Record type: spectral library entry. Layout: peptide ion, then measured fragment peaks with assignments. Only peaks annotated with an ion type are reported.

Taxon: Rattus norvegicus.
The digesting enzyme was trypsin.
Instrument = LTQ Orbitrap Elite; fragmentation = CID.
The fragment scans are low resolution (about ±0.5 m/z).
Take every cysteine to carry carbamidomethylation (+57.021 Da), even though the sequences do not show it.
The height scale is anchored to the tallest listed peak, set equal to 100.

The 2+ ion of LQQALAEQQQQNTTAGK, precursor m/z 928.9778
477.31 12 y5
554.34 16 b5
591.19 33 y6
625.32 17 b6
702.33 11 y7-17
719.33 42 y7
754.31 28 b7
808.38 39 y15^2
847.35 57 y8
882.36 16 b8
975.46 49 y9
976.50 11 y9 M+1
1010.45 32 b9
1086.47 14 y10-17
1103.52 59 y10
1104.58 16 y10 M+1
1138.65 25 b10
1139.47 16 b10 M+1
1215.53 11 y11-17
1232.53 80 y11
1233.53 29 y11 M+1
1266.63 32 b11
1286.57 17 y12-17
1303.61 100 y12
1304.61 29 y12 M+1
1380.58 15 b12
1381.62 11 b12 M+1
1416.65 34 y13
1417.63 13 y13 M+1
1481.80 15 b13
1487.67 21 y14
1582.68 13 b14
1636.82 16 b15-17
1653.71 29 b15
1654.64 13 b15 M+1
Est. probability: 99%